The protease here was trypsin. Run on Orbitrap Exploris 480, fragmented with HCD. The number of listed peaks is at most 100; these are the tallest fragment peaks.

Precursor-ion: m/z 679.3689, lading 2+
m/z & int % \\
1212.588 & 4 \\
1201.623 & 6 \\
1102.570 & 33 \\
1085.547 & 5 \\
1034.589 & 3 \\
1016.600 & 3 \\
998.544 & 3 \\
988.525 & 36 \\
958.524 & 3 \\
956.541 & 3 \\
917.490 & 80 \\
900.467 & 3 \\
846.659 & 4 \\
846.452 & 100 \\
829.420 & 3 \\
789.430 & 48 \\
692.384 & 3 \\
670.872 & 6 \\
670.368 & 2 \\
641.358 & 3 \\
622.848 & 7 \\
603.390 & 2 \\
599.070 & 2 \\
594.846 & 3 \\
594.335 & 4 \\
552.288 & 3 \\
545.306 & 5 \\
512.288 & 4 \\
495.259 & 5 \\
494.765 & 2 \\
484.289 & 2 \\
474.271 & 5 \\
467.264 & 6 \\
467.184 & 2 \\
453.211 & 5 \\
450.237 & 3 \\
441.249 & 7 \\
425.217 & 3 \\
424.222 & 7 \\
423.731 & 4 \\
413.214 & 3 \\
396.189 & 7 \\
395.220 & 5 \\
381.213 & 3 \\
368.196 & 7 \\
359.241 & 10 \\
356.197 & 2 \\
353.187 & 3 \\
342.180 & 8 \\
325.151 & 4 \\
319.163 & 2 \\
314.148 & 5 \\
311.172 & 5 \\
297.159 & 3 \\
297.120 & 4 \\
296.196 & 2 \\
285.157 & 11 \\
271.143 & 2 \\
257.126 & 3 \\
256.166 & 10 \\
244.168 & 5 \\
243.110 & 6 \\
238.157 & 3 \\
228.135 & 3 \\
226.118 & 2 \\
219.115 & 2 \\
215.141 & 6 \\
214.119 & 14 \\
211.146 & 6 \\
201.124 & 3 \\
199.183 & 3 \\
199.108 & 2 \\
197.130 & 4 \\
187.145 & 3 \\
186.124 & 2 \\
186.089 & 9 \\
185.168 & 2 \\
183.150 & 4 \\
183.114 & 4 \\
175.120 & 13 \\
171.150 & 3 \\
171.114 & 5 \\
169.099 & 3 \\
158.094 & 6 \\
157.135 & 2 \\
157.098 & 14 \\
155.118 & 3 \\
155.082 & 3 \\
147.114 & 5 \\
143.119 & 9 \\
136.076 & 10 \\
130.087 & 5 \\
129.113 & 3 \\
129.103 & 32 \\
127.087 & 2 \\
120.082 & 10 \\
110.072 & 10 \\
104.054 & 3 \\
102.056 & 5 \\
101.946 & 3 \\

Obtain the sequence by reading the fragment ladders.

At charge 2+, a precursor m/z of 679.3689 gives a neutral mass of 1356.723 Da.

y series, C-terminal end first, starting from the mass of water plus a proton (19.018):
y1 175.120: +156.102 = R
y3 359.241: +184.121 = a gap that may be A + L/I (this step gives no order)
y4 474.271: +115.030 = D
y5 545.306: +71.035 = A
y6 692.384: +147.078 = F
y7 789.430: +97.046 = P
y8 846.452: +57.022 = G
y9 917.490: +71.038 = A
y10 988.525: +71.035 = A
y11 1102.570: +114.045 = N
y12 1201.623: +99.053 = V
Gap from the last y ion to MH+: 156.11 = a gap that may be R, or G + V (this step gives no order)

b ions in order from the N-terminus, measured from a proton (1.007):
b ion 157.098: +156.091 = a gap that may be R, or G + V (this step gives no order)
b ion 256.166: +99.068 = V
b ion 441.249: +185.083 = a gap that may be A + N, or G + Q (this step gives no order)
b ion 512.288: +71.039 = A

Result: (156.091 Da)VNAAGPFAD(184.121 Da)R, incomplete where a mass is shown.

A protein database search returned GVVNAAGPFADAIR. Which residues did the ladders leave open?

GV accounts for the 156.091 gap (calc. 156.090).
AI accounts for the 184.121 gap (calc. 184.121).
Whole peptide: calculated 1356.715 Da, measured 1356.723.

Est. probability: 0.99
Peak annotations:
| m/z | ion |
|---|---|
| 846.452 | y8 |
| 917.490 | y9 |
| 789.430 | y7 |
| 988.525 | y10 |
| 1102.570 | y11 |
| 129.103 | a2 |
| 214.119 | VN internal |
| 157.098 | b2 |
| 175.120 | y1 |
| 285.157 | VNA internal |
| 256.166 | b3 |
| 359.241 | y3 |
| 120.082 | immonium F |
| 186.089 | NA internal |
| 424.222 | b5-NH3 |
| 441.249 | b5 |
| 1201.623 | y12 |
| 158.094 | y1-NH3 |
| 545.306 | y5 |
| 474.271 | y4 |
| 395.220 | y7++ |
| 1085.547 | y11-NH3 |
| 495.259 | b6-NH3 |
| 314.148 | NAAG internal |
| 423.731 | y8++ |
| 512.288 | b6 |
| 552.288 | b7-NH3 |
| 297.159 | AAGP internal |
| 829.420 | y8-NH3 |
| 353.187 | b4-NH3 |
| 155.082 | GP internal |
| 238.157 | b3-H2O |
| 692.384 | y6 |
| 900.467 | y9-NH3 |
| 257.126 | NAA internal |
| 129.113 | immonium R |
| 450.237 | y9-H2O++ |
| 356.197 | VNAA internal |
| 127.087 | GP-CO internal |
| 670.368 | p-H2O++ |
| 226.118 | AGP internal |
| 484.289 | a6 |
| 186.124 | VN-CO internal |
| 219.115 | FA internal |
| 494.765 | y10++ |